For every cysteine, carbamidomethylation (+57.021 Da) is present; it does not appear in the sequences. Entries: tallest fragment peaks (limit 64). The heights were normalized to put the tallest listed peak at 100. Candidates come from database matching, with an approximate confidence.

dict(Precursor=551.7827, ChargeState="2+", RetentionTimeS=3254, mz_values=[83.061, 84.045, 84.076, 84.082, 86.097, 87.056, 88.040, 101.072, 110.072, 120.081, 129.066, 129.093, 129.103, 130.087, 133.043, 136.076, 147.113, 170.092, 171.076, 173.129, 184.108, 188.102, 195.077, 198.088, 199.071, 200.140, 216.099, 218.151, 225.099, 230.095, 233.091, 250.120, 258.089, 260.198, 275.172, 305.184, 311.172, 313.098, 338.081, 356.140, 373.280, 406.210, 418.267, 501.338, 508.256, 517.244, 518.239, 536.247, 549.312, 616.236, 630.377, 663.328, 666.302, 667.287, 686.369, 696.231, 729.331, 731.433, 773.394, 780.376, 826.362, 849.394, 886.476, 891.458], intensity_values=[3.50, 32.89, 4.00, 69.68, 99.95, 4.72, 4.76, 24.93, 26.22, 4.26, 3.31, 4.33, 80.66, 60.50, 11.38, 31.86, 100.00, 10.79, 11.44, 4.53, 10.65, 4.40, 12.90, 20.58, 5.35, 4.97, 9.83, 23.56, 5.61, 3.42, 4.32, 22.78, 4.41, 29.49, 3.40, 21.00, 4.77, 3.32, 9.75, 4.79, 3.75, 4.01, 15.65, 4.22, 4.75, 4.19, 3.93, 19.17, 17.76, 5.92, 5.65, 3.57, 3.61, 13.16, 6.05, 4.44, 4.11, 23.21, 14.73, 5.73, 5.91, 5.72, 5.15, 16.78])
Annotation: y1 147.113; imm. L/I 86.097; y1-H2O 129.103; imm. K-NH3 84.082; y1-NH3 130.087; imm. Q-NH3 84.045; imm. H 110.072; a1 101.072; y2 218.151; y3 305.184; b2-H2O 198.088; b5-NH3 536.247; y5 549.312; y4 418.267; y7 773.394; b6-NH3 667.287; b2 216.099; y6 686.369; b7-NH3 780.376; int(SH) 225.099; b2-NH3 199.071; y8 886.476; y2-H2O 200.140; int(SHM) 356.140; b3-H2O 311.172; a2 188.102; b6-H2O 666.302
Hits:
1. QSLSHMLSAK with an M+1 precursor 85%
2. Q[+0.9840]SLSHMLSAK 5%
The extra dalton could be deamidation or an isotope peak.
Theoretical neutral mass: 1100.5648 Da
Explained intensity: 70%
Cleavages seen: 8 of 9
Protein's organism: Homo sapiens

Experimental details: The sample material stems from Homo sapiens. The sample: material: cell line; strain: OVCAR3. Digestion of the proteins employed trypsin. The peptide ions were fragmented by HCD.